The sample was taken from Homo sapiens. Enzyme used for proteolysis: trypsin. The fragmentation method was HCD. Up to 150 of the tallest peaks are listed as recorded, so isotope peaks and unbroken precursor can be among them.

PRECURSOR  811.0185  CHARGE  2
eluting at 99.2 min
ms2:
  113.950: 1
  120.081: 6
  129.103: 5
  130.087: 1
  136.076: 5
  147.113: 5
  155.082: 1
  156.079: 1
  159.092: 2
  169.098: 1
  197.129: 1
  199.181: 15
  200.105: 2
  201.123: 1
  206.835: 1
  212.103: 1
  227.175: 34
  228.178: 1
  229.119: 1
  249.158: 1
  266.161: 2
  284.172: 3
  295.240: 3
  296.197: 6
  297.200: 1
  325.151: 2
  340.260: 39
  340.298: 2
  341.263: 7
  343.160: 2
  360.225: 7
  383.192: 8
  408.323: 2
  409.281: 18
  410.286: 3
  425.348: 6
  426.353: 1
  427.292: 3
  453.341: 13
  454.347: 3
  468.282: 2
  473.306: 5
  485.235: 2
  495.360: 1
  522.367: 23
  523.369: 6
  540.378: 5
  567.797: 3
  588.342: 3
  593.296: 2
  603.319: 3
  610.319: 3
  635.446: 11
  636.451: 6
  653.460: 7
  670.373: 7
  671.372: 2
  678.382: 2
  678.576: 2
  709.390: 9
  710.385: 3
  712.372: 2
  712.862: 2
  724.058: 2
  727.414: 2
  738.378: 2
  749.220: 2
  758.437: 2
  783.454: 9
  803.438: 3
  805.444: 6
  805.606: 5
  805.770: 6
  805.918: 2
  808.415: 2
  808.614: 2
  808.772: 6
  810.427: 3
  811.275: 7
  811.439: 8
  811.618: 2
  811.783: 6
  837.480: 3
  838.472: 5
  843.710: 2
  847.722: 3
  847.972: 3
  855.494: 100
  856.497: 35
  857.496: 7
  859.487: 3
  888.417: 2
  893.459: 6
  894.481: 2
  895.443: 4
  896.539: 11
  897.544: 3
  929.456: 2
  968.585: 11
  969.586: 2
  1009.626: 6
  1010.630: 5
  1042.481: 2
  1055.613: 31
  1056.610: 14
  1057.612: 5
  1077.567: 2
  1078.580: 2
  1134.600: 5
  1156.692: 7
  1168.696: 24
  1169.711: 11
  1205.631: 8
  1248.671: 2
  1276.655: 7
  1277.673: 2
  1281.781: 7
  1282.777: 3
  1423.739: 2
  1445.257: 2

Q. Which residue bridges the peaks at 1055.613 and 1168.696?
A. The residue mass of leucine or isoleucine (L/I) is 113.084, which matches the gap of 113.083.

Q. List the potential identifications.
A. LILLLSLPGIDINVK
Certainty: very strong, 99%

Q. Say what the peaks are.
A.
y(1)-H2O 129.103
y(1)-NH3 130.087
y(1) 147.113
internal PG 155.082
a(2) 199.181
internal LS 201.123
b(2) 227.175
b(2) iso1 228.178
internal ID 229.119
b(3) 340.260
b(3) iso1 341.263
internal DIN 343.160
y(3) 360.225
internal PGID 383.192
a(4) 425.348
a(4) iso1 426.353
internal LLLS 427.292
b(4) 453.341
b(4) iso1 454.347
y(4) 473.306
y(5) 588.342
internal PGIDIN 610.319
b(6)-H2O 635.446
b(6)-H2O iso1 636.451
b(6) 653.460
y(7) 758.437
y(8)-H2O 837.480
y(8)-NH3 838.472
y(8) 855.494
y(8) iso1 856.497
y(8) iso2 857.496
y(9) 968.585
y(9) iso1 969.586
y(10) 1055.613
y(10) iso1 1056.610
y(10) iso2 1057.612
y(11) 1168.696
y(12) 1281.781
y(12) iso1 1282.777

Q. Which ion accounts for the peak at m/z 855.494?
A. For m/z 855.494, the assignment is y(8): the last 8 residues (PGIDINVK), charge 1+.